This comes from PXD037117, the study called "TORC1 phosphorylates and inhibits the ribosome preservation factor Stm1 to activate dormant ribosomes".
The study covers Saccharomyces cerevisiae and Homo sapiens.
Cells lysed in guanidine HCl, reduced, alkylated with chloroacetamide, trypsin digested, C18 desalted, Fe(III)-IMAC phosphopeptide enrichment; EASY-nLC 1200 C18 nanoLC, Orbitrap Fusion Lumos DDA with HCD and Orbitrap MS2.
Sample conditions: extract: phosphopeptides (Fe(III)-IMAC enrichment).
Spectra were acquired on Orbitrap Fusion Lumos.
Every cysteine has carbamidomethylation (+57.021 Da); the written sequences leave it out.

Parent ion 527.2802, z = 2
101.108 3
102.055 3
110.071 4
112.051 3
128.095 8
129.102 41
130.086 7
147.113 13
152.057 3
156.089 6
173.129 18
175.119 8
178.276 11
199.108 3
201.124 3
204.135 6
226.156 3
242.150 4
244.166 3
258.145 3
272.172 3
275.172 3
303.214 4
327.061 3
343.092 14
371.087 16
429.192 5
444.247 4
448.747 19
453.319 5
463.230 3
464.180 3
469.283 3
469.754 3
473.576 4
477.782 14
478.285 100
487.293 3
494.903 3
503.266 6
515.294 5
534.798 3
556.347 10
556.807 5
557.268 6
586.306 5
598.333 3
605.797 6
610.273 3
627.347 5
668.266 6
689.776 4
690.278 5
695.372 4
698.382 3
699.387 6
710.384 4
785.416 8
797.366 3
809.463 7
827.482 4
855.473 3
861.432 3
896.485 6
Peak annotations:
y1	147.113
y2	275.172
y4	503.266
y6	797.366
y7^2	463.230
y1-18	129.102
y1-17	130.086
y2-17	258.145
y5-98	586.306
y6-98	699.387
y7-98	827.482
b4-98	453.319
a1	101.108
ID: KKLT(+79.97)PMQK - 99%
Mods: phosphorylation on T4; Precursor mass error: +0.5 ppm; Share of listed intensity explained: 21%; Neutral mass: 1052.546 Da; Residues whose order the peaks leave open: L3-T4, P5-M6